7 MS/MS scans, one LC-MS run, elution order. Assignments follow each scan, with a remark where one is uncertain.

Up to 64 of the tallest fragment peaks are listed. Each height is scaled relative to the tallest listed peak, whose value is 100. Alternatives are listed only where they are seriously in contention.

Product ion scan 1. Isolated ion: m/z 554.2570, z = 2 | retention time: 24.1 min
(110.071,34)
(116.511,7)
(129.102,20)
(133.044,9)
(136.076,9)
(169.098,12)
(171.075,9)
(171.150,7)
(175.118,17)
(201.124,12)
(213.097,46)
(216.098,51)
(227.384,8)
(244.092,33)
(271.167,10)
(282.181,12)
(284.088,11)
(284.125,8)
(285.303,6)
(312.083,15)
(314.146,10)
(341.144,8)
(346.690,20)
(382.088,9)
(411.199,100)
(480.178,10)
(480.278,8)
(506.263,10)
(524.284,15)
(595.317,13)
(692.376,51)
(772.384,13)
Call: NEGDPALPTHG
Confidence in the match: 99%
Matched intensity: 72%
Organism: Homo sapiens
Cleavage: one end was not made by the enzyme
Assignments:
- 110.071: immonium H
- 169.098: int. PA
- 213.097: y2
- 216.098: a2
- 244.092: b2
- 282.181: int. PAL
- 284.088: b3-NH3
- 284.125: int. DPA
- 314.146: y3
- 341.144: int. GDPA
- 346.690: y7++
- 411.199: y4
- 480.278: int. PALPT
- 524.284: y5
- 595.317: y6
- 692.376: y7

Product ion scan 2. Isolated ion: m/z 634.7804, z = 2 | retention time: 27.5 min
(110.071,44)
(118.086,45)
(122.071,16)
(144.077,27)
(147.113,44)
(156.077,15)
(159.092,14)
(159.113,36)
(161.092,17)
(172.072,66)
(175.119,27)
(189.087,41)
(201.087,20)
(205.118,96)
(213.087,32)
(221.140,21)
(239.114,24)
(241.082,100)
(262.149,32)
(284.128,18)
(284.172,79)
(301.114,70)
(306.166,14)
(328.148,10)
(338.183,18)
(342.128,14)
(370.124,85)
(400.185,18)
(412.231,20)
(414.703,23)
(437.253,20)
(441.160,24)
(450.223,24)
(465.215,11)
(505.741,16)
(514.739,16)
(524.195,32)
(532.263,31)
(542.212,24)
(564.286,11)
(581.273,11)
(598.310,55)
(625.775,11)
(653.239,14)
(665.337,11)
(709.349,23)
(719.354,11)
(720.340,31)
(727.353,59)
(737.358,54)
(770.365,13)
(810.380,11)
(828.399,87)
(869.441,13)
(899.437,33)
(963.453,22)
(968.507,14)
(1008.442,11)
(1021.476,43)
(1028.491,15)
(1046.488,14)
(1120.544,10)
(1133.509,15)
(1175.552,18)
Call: EE[-18.0106]EATEWQHK
Confidence in the match: 40%
Runners-up: E[-18.0106]EEATEWQHK (confidence 40%); EEE[-18.0106]ATEWQHK (confidence 10%)
Positional isomers that this scan does not fully resolve.
Organism: Homo sapiens
Assignments, taking the likeliest candidate:
- 110.071: immonium H
- 147.113: y1
- 159.092: immonium W
- 201.087: int. EA
- 213.087: a2
- 241.082: b2
- 284.172: y2
- 342.128: a3
- 370.124: b3
- 412.231: y3
- 414.703: y6++
- 441.160: b4
- 450.223: y7++
- 505.741: y8-H2O++
- 514.739: y8++
- 524.195: b5-H2O
- 542.212: b5
- 598.310: y4
- 625.775: parent-H2O++
- 653.239: b6-H2O
- 709.349: y5-H2O
- 727.353: y5
- 828.399: y6
- 899.437: y7

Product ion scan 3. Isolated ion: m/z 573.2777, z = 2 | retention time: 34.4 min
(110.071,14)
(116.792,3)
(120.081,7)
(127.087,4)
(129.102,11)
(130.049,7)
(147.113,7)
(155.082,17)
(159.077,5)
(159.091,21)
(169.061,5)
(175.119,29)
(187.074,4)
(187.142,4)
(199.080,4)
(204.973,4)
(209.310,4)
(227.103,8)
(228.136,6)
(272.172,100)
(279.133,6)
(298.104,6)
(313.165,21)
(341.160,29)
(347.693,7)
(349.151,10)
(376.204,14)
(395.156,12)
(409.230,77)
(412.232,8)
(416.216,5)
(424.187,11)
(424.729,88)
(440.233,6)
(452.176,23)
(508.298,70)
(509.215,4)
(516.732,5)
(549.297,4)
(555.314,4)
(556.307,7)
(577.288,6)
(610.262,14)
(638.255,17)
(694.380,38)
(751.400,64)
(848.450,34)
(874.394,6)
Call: EGE[-18.0106]PGWVHPR
Confidence in the match: 75%
Runners-up: E[-18.0106]GEPGWVHPR (confidence 15%)
Positional isomers that this scan does not fully resolve.
Organism: Homo sapiens
Assignments, taking the likeliest candidate:
- 110.071: immonium H
- 127.087: int. PG-CO
- 155.082: int. PG
- 159.077: a2
- 159.091: immonium W
- 169.061: b2-H2O
- 175.119: y1
- 187.074: b2
- 272.172: y2
- 298.104: b3
- 341.160: int. PGW
- 347.693: y5++
- 376.204: y6++
- 395.156: b4
- 409.230: y3
- 416.216: y7-NH3++
- 424.729: y7++
- 452.176: b5
- 508.298: y4
- 577.288: int. PGWVH
- 610.262: a6
- 638.255: b6
- 694.380: y5
- 751.400: y6
- 848.450: y7
- 874.394: b8

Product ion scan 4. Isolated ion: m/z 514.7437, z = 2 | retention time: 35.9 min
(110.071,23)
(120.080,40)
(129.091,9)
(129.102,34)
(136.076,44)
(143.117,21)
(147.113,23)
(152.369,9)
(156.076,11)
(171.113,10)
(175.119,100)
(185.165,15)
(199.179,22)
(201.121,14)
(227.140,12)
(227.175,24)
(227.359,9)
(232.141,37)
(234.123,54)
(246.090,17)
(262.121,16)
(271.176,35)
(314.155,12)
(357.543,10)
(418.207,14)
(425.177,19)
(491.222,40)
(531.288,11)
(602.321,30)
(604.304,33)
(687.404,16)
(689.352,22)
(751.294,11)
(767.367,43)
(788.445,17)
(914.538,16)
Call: NFYLGSDGR
Confidence in the match: 99%
Matched intensity: 52%
Organism: Homo sapiens
Cleavage: one end was not made by the enzyme
Assignments:
- 120.080: immonium F
- 136.076: immonium Y
- 143.117: int. LG-CO
- 171.113: int. LG
- 175.119: y1
- 232.141: y2
- 234.123: a2
- 262.121: b2
- 425.177: b3
- 491.222: y5
- 604.304: y6
- 767.367: y7

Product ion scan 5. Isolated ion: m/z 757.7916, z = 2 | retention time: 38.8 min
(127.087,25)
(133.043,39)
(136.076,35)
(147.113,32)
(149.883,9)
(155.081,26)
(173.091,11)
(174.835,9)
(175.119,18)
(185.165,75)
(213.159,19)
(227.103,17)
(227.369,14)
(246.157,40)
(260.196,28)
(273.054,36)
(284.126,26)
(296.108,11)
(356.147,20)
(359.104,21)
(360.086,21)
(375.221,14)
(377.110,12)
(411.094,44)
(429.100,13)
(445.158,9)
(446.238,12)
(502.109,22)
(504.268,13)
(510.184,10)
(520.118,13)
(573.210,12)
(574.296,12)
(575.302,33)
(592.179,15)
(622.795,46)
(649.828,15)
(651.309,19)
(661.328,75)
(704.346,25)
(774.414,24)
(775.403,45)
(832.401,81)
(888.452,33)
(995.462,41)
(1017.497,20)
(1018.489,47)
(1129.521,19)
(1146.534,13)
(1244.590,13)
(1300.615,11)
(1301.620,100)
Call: C[+39.9949]ESC[+57.0215]YGAEAEDIK
Confidence in the match: 75%
Assignments:
- 133.043: immonium C(cam)
- 136.076: immonium Y
- 147.113: y1
- 260.196: y2
- 273.054: b2
- 359.104: int. ESC[+57.0215]-H2O
- 360.086: b3
- 375.221: y3
- 377.110: int. ESC[+57.0215]
- 445.158: int. EAED
- 502.109: b4-H2O
- 504.268: y4
- 520.118: b4
- 575.302: y5
- 704.346: y6
- 832.401: y8
- 995.462: y9

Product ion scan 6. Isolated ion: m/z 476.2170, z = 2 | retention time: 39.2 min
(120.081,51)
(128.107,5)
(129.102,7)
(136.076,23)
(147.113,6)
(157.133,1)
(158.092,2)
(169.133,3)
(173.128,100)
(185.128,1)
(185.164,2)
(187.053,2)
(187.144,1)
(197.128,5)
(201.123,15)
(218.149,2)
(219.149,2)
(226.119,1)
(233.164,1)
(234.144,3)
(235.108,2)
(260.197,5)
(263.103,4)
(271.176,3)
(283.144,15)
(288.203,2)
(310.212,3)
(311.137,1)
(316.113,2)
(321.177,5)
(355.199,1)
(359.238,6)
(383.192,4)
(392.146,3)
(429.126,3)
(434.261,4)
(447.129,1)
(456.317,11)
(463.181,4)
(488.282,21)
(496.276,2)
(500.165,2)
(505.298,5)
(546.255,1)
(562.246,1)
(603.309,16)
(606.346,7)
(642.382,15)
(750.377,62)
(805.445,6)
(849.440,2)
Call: C[+39.9949]AMTALSSK
Confidence in the match: 35%
Assignments:
- 129.102: y1-H2O
- 147.113: y1
- 187.053: a2
- 234.144: y2
- 321.177: y3
- 429.126: b4-H2O
- 434.261: y4
- 500.165: b5-H2O
- 505.298: y5
- 606.346: y6

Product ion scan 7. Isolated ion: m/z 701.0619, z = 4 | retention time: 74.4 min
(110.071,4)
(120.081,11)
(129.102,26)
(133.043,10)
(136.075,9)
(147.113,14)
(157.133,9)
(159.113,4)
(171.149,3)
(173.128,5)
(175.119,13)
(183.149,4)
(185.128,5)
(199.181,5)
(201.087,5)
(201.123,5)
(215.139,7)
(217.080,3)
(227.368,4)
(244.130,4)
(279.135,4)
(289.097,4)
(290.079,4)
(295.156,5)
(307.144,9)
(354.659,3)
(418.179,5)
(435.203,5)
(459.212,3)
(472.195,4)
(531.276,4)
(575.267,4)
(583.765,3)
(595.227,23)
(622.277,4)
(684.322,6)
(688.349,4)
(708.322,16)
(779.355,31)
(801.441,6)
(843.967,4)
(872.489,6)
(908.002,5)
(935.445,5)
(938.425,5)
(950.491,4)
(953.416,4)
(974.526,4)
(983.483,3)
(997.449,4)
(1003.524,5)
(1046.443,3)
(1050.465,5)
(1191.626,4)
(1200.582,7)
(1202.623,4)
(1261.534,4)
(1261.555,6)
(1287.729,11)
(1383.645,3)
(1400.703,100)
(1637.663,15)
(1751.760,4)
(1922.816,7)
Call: KSPEC[+57.0215]DKDTSIC[+57.0215]TDLDGVALC[+57.0215]QC[+57.0215]K with an M+1 precursor
Confidence in the match: 90%
Matched intensity: 36%
Organism: Homo sapiens
Assignments:
- 129.102: y1-H2O
- 133.043: immonium C(cam)
- 147.113: y1
- 307.144: y2
- 354.659: y5++
- 418.179: y3-NH3
- 435.203: y3
- 472.195: b8-NH3++
- 595.227: y4
- 622.277: b11-H2O++
- 708.322: y5
- 779.355: y6
- 935.445: y8
- 1050.465: y9
- 1261.555: b11
- 1637.663: b14
- 1922.816: b17

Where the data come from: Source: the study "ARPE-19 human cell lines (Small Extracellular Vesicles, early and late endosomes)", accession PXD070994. Sample species: Homo sapiens. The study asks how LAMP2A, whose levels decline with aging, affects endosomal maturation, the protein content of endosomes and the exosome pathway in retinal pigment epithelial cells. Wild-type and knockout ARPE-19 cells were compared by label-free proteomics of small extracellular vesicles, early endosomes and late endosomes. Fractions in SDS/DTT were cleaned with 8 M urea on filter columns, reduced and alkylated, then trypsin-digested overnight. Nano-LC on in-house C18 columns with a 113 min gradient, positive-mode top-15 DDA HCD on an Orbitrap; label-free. The sample: strain: ARPE-19; material: late endosomes; genotype: wild type. Peptides were produced with trypsin as the protease. The experiment used Q Exactive HF as its mass spectrometer.